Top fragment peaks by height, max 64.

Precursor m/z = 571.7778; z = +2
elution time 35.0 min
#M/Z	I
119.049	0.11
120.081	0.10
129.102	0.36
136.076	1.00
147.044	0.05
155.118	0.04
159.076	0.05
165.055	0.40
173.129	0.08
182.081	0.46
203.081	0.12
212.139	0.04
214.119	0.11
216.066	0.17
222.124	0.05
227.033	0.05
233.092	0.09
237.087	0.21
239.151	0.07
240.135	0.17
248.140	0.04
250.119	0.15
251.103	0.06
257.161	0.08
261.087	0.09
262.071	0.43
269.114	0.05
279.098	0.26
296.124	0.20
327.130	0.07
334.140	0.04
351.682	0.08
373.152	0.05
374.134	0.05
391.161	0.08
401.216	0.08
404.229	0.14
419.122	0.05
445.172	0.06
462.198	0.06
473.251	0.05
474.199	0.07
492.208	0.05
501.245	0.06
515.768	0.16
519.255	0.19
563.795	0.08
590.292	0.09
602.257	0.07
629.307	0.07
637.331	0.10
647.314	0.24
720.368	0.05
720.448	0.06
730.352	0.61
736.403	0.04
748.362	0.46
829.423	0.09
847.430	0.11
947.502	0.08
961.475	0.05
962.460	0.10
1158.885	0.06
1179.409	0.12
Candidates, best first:
1) KQFDAGTVNY - confident, 99%
Theoretical neutral mass: 1141.5404 Da
Mass error: +0.6 ppm
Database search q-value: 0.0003
Organism: Homo sapiens
Measured neutral mass: 1141.541 Da
Fragment assignments: 120.081 [imm F] | 136.076 [imm Y] | 159.076 [int GT] | 182.081 [y1] | 214.119 [int VN] | 239.151 [b2-H2O] | 240.135 [b2-NH3] | 257.161 [b2] | 279.098 [y2-NH3] | 296.124 [y2] | 334.140 [int FDA] | 391.161 [int QFD] | 404.229 [b3] | 462.198 [int QFDA] | 501.245 [b4-H2O] | 519.255 [b4] | 590.292 [b5] | 629.307 [b6-H2O] | 647.314 [b6] | 720.368 [a7] | 730.352 [b7-H2O] | 748.362 [b7] | 829.423 [b8-H2O] | 847.430 [b8] | 961.475 [b9]

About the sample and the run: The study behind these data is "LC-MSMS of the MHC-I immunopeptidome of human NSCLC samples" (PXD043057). This sample is of Homo sapiens origin. Conditions of this sample: material: lung tumor tissue; clinical group: non-small cell lung carcinoma; extract: MHC class I immunoprecipitation (W6/32), eluted peptides. Keep in mind that nobody digested this sample with a protease before measuring it. Instrument of acquisition: orbitrap.